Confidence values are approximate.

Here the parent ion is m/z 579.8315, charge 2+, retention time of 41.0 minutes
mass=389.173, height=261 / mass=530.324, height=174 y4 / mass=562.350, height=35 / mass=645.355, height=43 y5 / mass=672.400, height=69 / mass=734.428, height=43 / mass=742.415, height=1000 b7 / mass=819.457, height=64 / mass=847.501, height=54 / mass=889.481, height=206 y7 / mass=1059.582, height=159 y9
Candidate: VGLFPDLLER (confident)
Elemental formula: C54H87N13O15; Calculated monoisotopic mass: 1157.6445 Da; Precursor mass error: +3.4 ppm; Cleavages seen: 5 of 9; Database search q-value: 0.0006; Observed mass: 1157.648 Da

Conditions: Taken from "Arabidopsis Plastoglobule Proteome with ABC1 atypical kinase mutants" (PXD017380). Sample from Arabidopsis thaliana. Proteins were proteolysed with trypsin. Data acquired on Q Exactive.